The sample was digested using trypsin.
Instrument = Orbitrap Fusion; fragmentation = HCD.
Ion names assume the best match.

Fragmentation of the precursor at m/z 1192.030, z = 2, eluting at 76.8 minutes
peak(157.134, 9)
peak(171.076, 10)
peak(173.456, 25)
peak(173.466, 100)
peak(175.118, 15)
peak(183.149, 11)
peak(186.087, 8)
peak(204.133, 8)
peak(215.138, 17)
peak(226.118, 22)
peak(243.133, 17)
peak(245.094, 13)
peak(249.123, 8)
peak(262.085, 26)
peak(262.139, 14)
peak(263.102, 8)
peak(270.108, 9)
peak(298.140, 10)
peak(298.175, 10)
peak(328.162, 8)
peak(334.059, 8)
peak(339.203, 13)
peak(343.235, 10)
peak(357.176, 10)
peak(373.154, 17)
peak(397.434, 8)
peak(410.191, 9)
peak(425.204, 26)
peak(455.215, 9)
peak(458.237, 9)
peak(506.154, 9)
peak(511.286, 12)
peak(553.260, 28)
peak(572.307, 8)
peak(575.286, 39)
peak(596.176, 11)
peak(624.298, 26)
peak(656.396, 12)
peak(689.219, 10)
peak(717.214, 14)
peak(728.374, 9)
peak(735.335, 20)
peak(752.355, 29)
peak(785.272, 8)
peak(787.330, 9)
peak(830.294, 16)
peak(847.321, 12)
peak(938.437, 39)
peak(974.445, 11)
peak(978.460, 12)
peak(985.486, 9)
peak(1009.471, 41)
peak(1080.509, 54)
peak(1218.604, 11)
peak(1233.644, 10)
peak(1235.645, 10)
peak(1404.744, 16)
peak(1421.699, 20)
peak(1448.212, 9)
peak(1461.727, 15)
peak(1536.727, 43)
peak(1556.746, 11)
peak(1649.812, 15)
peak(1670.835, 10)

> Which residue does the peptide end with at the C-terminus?
It is lysine (K).

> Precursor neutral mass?
Using (m/z − 1.00728) × 2, the mass is 2382.045 Da.

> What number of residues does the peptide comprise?
20 residues in total.

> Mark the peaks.
262.14 y2
425.20 y3
553.26 y4
624.30 y5
752.36 y6
938.44 y7
1009.47 y8
1080.51 y9
1421.70 y12
1536.73 y13
1649.81 y14
262.09 b2
506.15 b4
847.32 b7
735.34 y6-NH3
717.21 b6-NH3
830.29 b7-NH3
328.16 internal QAQ

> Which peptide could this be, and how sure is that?
TC(+57.02)EDNNIDDILAAWQAQYDK, probability 0.99

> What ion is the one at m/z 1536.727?
m/z 1536.727, ion y13, the last 13 residues (DDILAAWQAQYDK), charge 1+.